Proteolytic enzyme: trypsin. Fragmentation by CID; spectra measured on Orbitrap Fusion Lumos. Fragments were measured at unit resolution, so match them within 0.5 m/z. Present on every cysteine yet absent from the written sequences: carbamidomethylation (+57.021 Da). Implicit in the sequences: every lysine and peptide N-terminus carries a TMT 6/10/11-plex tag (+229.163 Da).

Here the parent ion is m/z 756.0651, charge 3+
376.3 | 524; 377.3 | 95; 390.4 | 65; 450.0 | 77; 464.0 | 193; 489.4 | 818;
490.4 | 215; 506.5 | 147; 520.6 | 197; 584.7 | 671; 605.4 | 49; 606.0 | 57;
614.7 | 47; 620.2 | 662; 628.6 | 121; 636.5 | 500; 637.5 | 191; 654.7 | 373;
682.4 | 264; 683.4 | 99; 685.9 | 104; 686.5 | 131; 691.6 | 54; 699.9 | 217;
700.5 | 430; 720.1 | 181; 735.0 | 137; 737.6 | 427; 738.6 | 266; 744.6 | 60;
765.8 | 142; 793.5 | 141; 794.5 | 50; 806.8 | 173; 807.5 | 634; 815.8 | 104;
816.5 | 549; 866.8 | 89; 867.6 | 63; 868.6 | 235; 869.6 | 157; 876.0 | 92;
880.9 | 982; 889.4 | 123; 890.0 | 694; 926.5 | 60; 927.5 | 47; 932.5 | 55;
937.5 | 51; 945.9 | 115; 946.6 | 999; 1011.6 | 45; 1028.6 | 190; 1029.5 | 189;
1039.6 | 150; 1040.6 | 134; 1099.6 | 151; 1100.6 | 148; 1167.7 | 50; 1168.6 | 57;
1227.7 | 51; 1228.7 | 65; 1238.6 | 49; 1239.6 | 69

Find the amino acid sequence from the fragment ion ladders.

For the precursor at m/z 756.0651 in charge state 3+, the neutral mass is 2265.173 Da.

y series (read from the C-terminus; start 19.018, water plus a proton):
y1 376.3: +357.3 = K(+229.16)
y2 489.4: +113.1 = L/I
y3 636.5: +147.1 = F
y4 737.6: +101.1 = T
y5 868.6: +131.0 = M
y6 1028.6: +160.0 = C(+57.02)
y7 1099.6: +71.0 = A
y8 1227.7: +128.1 = Q
How far from the last y ion to MH+? 1038.5 = a gap, not read here

The b ladder begins at 1.007 (a proton) and is read from the N-terminus:
b? 682.4: +681.4 = a gap, not read here
b? 926.5: +244.1 = perhaps D + E, or F + P, or L/I + M, or M(+15.99) + P (order unknown)
b? 1039.6: +113.1 = L/I
b? 1167.7: +128.1 = Q
b? 1238.6: +70.9 = A

Reading, N- to C-terminus: <681.4><244.1>LQACMTFLK (unresolved stretches are given as masses). Any L could be I.

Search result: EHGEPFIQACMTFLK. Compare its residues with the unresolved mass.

- [TMT6plex]-EHGE: calculated 681.328, observed 681.4
- PF: calculated 244.121, observed 244.1
Total: 2265.169 Da calculated, 2265.173 Da from the precursor.

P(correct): 99%
Peaks accounted for: y1 at 376.3, y2 at 489.4, y3 at 636.5, y4 at 737.6, y5 at 868.6, y6 at 1028.6, y7 at 1099.6, y8 at 1227.7, y8 2+ at 614.7, y10 2+ at 744.6, b4 at 682.4, b5 2+ at 390.4, b6 at 926.5, b6 2+ at 464.0, b7 at 1039.6, b7 2+ at 520.6, b8 at 1167.7, b8 2+ at 584.7, b9 at 1238.6, b9 2+ at 620.2, b10 2+ at 699.9, b11 2+ at 765.8, b12 2+ at 815.8, b13 2+ at 889.4, y6-NH3 at 1011.6, y8-H2O 2+ at 605.4, y1 iso1 at 377.3, y2 iso1 at 490.4, y3 iso1 at 637.5, b4 iso1 at 683.4, y4 iso1 at 738.6, y5 iso1 at 869.6